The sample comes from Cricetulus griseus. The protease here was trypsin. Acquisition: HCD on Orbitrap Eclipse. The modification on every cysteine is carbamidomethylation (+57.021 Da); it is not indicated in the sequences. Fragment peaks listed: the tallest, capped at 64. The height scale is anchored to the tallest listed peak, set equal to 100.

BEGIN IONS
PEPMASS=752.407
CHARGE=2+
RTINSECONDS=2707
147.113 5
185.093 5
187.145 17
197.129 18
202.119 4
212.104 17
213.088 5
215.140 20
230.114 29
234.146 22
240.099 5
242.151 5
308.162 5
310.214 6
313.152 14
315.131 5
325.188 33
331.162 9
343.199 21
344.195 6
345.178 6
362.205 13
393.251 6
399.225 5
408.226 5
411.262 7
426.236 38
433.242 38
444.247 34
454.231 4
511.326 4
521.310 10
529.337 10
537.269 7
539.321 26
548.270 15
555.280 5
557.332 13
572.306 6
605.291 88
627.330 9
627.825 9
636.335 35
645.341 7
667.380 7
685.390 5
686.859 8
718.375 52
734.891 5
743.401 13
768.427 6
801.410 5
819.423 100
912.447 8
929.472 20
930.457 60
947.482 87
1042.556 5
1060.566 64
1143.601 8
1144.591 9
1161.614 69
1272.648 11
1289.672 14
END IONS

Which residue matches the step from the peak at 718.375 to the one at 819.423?
The residue matching the gap of 101.048 is threonine (T), residue mass 101.048.

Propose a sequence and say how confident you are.
LTQTLQTLGDAQSK
Confidence: 0.99
Alternatives: none

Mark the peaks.
y1: 147.113
y2: 234.146
y3: 362.205
y4: 433.242
y5: 548.270
y6: 605.291
y7: 718.375
y8: 819.423
y9: 947.482
y10: 1060.566
y11: 1161.614
y12: 1289.672
y12^2: 645.341
b2: 215.140
b3: 343.199
b4: 444.247
b5: 557.332
b6: 685.390
y3-18: 344.195
y3-17: 345.178
y8-18: 801.410
y9-18: 929.472
y9-17: 930.457
y10-18: 1042.556
y11-18: 1143.601
y11-17: 1144.591
y11-18^2: 572.306
y12-17: 1272.648
y12-18^2: 636.335
y13-18^2: 686.859
b2-18: 197.129
b3-18: 325.188
b4-18: 426.236
b5-18: 539.321
b6-18: 667.380
b7-18: 768.427
a2: 187.145
a5: 529.337
prec-18^2: 743.401
int TQ-28: 202.119
int TQ-18: 212.104
int TQ: 230.114
int LQ: 242.151
int TQT-18: 313.152
int DAQ: 315.131
int TQT: 331.162